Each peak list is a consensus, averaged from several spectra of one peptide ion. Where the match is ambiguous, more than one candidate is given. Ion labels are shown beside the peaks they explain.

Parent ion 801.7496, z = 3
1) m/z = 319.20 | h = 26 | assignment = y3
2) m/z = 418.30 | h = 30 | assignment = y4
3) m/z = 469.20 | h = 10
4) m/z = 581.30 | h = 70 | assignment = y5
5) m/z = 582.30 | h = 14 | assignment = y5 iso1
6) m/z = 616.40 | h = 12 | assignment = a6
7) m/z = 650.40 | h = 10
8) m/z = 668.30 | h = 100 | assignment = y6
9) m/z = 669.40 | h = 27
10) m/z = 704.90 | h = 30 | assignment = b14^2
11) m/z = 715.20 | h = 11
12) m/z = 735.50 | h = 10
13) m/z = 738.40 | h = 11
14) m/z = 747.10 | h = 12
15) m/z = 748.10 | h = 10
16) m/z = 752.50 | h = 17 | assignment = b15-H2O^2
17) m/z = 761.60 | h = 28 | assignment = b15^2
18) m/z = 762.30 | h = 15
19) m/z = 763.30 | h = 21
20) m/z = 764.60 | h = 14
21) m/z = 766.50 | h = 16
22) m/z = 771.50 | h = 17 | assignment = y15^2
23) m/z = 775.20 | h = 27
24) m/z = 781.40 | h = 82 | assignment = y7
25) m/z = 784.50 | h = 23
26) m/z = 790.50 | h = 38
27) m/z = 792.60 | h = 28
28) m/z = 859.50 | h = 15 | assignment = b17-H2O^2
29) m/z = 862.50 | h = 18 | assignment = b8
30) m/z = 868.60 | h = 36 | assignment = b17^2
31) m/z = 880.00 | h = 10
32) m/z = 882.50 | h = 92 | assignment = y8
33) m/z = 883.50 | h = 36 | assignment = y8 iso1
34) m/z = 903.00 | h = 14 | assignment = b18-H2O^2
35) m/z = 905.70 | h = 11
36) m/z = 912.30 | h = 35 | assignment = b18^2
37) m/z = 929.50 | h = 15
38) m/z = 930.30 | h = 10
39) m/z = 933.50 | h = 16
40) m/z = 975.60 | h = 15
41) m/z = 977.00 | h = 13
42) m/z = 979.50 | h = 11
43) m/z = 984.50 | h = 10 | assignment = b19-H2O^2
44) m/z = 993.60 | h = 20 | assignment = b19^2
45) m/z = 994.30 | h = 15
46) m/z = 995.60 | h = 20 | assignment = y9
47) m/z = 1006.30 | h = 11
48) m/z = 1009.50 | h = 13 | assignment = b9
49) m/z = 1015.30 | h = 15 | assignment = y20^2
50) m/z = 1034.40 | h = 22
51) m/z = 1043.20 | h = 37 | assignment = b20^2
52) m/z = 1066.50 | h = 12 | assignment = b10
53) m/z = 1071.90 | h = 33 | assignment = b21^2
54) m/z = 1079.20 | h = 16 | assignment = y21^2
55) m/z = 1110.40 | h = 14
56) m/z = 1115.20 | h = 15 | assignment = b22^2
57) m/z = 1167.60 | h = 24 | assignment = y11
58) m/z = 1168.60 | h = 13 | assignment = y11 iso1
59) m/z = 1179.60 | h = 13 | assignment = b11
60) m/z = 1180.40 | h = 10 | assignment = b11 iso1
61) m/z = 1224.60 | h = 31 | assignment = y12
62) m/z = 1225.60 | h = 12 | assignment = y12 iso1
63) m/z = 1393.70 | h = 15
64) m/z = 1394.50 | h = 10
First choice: FVKPDGAFFGIGGDITLSYVGSR
Estimated confidence: 0.99
Mods: none | Elemental formula: C112H167N27O32 | Calculated mass: 2402.2270 Da | Share of listed intensity explained: 67% | Protein: Zinc-type alcohol dehydrogenase-like protein C16A3.02c (SPBC16A3.02c, O42909) | Protein positions: 250-272 | Protein's organism: Schizosaccharomyces pombe | Stretches of unproven order: F1-V2, P4-F8, G13-D14

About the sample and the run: The sample comes from Schizosaccharomyces pombe. Precursor fragmentation: CID. MS2 resolution: low (0.5 m/z tolerance).